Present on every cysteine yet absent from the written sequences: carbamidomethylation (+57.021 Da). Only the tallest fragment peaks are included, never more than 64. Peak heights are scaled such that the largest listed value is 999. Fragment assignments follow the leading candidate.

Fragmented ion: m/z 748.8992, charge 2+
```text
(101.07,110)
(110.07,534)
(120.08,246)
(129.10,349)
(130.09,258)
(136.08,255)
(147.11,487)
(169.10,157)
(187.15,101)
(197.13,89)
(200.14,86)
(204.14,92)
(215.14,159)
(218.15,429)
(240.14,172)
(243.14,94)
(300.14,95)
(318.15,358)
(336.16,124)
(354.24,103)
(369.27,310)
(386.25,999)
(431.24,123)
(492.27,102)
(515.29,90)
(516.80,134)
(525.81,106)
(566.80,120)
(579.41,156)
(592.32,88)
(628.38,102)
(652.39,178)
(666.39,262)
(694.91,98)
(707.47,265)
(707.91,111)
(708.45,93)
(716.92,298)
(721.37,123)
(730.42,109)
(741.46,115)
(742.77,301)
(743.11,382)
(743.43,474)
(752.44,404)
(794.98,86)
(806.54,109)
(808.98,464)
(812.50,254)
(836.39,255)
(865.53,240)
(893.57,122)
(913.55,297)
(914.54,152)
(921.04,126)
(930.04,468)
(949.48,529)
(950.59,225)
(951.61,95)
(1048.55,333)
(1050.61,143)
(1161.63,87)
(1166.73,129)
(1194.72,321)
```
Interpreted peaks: Q immonium (101.07), F immonium (120.08), y1-H2O (129.10), y1-NH3 (130.09), y1 (147.11), b3-H2O (318.15), b3 (336.16), b4-H2O (431.24), y5 (592.32), y6 (721.37), y7 (836.39), y8 (949.48), y9 (1048.55), y10 (1161.63)
Top candidate: FSTLVLDESQMVK
Certainty: 99%
Other candidates: none found
Modified residues: none
Calculated mass: 1495.7592 Da
Explained intensity: 24%
From protein: SNF2 helicase associated domain-containing protein (RAK27_05720, A0AAW9JRB4)
Location: 739-751
Observed mass: 1495.784 Da
Order not shown by the fragments: F1-T3, S9-V12
Probably co-isolated: RVIPLQVSGPFHTALLEPAAK [z=3] - y2 (218.15), b3 (369.27), y4 (386.25), y5 (515.29), b5 (579.41), y6 (628.38), b6 (707.47), y7 (741.46), y8 (812.50), b8 (893.57), y9 (913.55), b9 (950.59), y10 (1050.61), b11 (1194.72)

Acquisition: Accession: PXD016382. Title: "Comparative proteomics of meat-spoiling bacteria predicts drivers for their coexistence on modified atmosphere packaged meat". The proteins underwent trypsin digestion. The instrument in this experiment was Q Exactive HF-X; ions were fragmented by HCD.